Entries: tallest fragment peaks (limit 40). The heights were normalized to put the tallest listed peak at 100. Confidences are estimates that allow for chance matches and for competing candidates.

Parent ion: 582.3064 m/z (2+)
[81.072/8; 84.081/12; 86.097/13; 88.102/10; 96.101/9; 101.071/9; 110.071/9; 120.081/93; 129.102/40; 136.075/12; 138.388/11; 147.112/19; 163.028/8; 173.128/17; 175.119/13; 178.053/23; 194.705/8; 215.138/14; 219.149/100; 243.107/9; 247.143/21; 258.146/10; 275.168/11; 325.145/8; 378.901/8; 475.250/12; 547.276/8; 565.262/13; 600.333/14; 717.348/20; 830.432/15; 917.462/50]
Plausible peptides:
1. FVSLNQAEQK: 99%
Molecular formula: C51H82N14O17
Theoretical neutral mass: 1162.5982 Da
Share of listed intensity explained: 69%
Backbone bonds with an ion: 6 of 9
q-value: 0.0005
Protein match: Guanine nucleotide-binding protein subunit alpha (ASPBRDRAFT_509360, A0A1L9UPM5)
Position in protein: 307-316
Order taken from the database: F1-V2, N5-Q6, A7-E8
Fragment assignments:
219.149: a2
120.081: immonium F
917.462: y8
129.102: y1-H2O
247.143: b2
717.348: y6
147.112: y1
830.432: y7
86.097: immonium L/I
84.081: immonium K-NH3
475.250: y4
275.168: y2
258.146: y2-NH3
101.071: immonium Q
243.107: internal NQ

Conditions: The sample originates from Aspergillus brasiliensis CBS 101740. Sample details: strain: CBS 101740; material: conidia; treatment: untreated control; dose: 0 J/cm2. Protease used: trypsin. The spectra were recorded on Q Exactive HF.